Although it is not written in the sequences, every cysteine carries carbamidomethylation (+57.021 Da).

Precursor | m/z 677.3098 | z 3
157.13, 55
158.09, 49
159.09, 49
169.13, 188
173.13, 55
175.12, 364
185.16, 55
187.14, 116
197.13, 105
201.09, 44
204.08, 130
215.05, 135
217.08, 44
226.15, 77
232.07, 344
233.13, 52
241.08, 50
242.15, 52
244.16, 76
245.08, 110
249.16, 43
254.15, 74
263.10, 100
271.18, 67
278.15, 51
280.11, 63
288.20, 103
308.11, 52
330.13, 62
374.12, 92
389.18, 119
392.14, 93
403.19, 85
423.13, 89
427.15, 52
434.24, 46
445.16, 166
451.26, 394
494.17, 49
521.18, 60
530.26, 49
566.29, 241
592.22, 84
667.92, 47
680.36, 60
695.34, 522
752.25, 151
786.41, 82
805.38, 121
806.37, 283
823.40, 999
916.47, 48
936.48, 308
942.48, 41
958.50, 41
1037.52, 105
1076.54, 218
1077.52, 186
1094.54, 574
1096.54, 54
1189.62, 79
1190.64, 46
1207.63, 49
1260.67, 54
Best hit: ACFDEEAIGTIQEDYLR [0.99]
Calculated monoisotopic mass: 2028.9099 Da
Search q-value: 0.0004
Termini: one end was not made by the enzyme
Order not shown by the fragments: A1-C2, F3-D4
Explained peaks: 158.09 is y1-NH3; 175.12 is y1; 201.09 is int. EA; 204.08 is a2; 217.08 is int. DE-CO; 232.07 is b2; 242.15 is int. IQ; 245.08 is int. DE; 263.10 is int. FD; 271.18 is y2-NH3; 280.11 is int. CF-CO; 288.20 is y2; 308.11 is int. CF; 330.13 is int. EEA; 374.12 is int. DEE; 392.14 is int. FDE; 403.19 is y6-H2O++; 423.13 is int. CFD; 434.24 is y3-NH3; 445.16 is int. DEEA; 451.26 is y3; 494.17 is b4; 521.18 is int. FDEE; 566.29 is y4; 695.34 is y5; 752.25 is b6; 805.38 is y6-H2O; 806.37 is y6-NH3; 823.40 is y6; 936.48 is y7; 1037.52 is y8; 1076.54 is y9-H2O; 1077.52 is y9-NH3; 1094.54 is y9; 1189.62 is y10-H2O; 1207.63 is y10

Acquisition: Sample source (organism): Rattus norvegicus. Recorded for this sample: material: bone marrow mesenchymal stem cells (lysate); pull-down: anti-IPO7 antibody; extract: immunoprecipitate. Proteolysis: trypsin. The instrument was Q Exactive. Fragment m/z values are singly charged equivalents where a charge could be assigned, and as recorded otherwise.